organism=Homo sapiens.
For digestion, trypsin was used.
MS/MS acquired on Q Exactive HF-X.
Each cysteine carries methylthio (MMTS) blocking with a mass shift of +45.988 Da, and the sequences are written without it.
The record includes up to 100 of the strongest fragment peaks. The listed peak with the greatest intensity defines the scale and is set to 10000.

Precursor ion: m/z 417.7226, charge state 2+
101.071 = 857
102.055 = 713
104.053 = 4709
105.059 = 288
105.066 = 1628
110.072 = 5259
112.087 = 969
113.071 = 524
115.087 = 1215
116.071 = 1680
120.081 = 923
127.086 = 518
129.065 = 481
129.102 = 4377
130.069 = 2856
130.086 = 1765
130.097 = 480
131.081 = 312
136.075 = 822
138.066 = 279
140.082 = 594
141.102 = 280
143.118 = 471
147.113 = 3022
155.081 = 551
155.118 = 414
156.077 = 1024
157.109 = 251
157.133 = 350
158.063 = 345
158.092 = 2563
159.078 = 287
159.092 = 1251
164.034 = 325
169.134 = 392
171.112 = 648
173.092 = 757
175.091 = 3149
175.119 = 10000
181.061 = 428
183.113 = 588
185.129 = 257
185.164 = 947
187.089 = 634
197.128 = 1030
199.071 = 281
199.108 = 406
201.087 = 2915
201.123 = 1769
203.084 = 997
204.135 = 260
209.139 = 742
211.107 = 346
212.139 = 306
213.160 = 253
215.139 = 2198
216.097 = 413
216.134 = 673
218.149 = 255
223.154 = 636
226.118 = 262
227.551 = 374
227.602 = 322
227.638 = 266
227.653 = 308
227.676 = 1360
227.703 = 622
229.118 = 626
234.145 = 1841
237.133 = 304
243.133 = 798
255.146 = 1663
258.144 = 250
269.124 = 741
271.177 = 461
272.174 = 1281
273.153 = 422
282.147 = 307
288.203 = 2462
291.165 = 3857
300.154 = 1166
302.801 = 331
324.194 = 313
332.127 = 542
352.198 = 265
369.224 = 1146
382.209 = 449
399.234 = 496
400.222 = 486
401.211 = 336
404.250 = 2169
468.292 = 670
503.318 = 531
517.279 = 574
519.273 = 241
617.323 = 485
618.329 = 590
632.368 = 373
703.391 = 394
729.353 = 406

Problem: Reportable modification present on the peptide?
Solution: No, there is none to report.

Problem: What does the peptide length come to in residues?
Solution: Residue count: 8.

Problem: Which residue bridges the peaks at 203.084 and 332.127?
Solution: That is a gap of 129.043, so it matches glutamate (E) (residue mass 129.043).

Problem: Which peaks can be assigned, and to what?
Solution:
102.055	immonium E
104.053	immonium M
129.102	y1-H2O
130.086	y1-NH3
147.113	y1
175.091	a2
203.084	b2
216.134	y2-H2O
234.145	y2
258.144	IGS internal
273.153	y3-H2O
282.147	AEV-H2O internal
291.165	y3
300.154	AEV internal
332.127	b3
352.198	y7²⁺
404.250	y4
503.318	y5
632.368	y6
703.391	y7

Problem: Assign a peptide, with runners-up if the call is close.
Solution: MAEVIGSK 0.99

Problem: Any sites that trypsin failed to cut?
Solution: Zero missed sites.